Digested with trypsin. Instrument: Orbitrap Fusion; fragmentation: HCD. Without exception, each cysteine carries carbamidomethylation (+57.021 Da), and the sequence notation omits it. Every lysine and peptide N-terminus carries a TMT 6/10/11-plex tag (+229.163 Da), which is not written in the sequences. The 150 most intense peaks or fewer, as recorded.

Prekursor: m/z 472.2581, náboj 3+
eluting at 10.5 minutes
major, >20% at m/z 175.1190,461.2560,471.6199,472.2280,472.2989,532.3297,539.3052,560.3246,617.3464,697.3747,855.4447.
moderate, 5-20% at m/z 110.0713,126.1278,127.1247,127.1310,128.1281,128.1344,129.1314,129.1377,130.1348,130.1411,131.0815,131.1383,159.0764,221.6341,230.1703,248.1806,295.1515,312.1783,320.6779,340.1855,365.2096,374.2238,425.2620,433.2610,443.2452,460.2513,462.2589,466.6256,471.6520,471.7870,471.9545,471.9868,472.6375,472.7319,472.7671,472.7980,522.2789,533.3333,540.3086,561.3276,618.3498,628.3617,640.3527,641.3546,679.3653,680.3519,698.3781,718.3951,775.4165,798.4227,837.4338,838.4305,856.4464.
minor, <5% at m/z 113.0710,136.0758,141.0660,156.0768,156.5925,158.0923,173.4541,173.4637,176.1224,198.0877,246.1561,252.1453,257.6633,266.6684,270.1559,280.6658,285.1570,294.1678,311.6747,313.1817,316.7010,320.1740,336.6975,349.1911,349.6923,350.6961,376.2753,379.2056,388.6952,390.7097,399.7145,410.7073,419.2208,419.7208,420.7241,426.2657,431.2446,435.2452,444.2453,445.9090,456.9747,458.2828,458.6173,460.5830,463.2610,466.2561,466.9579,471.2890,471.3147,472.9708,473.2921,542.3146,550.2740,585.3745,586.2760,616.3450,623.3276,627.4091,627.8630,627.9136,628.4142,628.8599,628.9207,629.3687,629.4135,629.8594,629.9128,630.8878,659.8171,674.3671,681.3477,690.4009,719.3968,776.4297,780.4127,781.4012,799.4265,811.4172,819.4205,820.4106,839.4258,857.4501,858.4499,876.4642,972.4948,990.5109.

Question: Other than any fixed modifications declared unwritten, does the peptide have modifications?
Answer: Negative.

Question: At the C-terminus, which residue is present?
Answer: Arginine, R.

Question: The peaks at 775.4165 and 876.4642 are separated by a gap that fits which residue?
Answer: Observed 101.0477, residue mass 101.0477, matched to threonine (T).

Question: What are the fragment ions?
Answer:
110.07  imm(H)
126.13  reporter ion
127.12  reporter ion
127.13  reporter ion
128.13  reporter ion
128.13  reporter ion
129.13  reporter ion
129.14  reporter ion
130.13  reporter ion
130.14  reporter ion
131.08  int. GT-CO
131.14  reporter ion
141.07  int. GT-H2O
156.59  y2^2
158.09  y1-NH3
159.08  int. GT
175.12  y1
176.12  y1 isotope
230.17  tag ion
270.16  y4^2
294.17  y2-H2O
295.15  y2-NH3
311.67  y5-H2O^2
312.18  y2
313.18  y2 isotope
320.68  y5^2
340.19  y6-H2O^2
349.19  y6^2
349.69  y6^2 isotope
374.22  b2
390.71  y7-H2O^2
399.71  y7^2
419.22  y8-H2O^2
419.72  y8-H2O^2 isotope
425.26  y3
426.27  y3 isotope
433.26  a3
443.25  b3-H2O
444.25  b3-H2O isotope
461.26  b3
462.26  b3 isotope
463.26  b3 2nd isotope
466.26  precursor-H2O^3
522.28  y4-NH3
532.33  a4
533.33  a4 isotope
539.31  y4
540.31  y4 isotope
542.31  b4-H2O
560.32  b4
561.33  b4 isotope
617.35  b5
618.35  b5 isotope
623.33  y5-NH3
640.35  y5
641.35  y5 isotope
679.37  y6-H2O
680.35  y6-NH3
690.40  a6
697.37  y6
698.38  y6 isotope
718.40  b6
719.40  b6 isotope
775.42  b7
780.41  y7-H2O
781.40  y7-NH3
798.42  y7
799.43  y7 isotope
837.43  y8-H2O
838.43  y8-H2O isotope
855.44  y8
856.45  y8 isotope
857.45  y8 2nd isotope
858.45  y8 3rd isotope
876.46  b8
972.49  b9-H2O
990.51  b9

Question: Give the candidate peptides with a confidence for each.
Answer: GSSVGTGTNLHR, probability 0.99

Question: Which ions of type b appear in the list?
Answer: b2, b3, b4, b5, b6, b7, b8 and b9.

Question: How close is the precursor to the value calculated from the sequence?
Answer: Expected m/z 472.2582; deviation -0.2 ppm.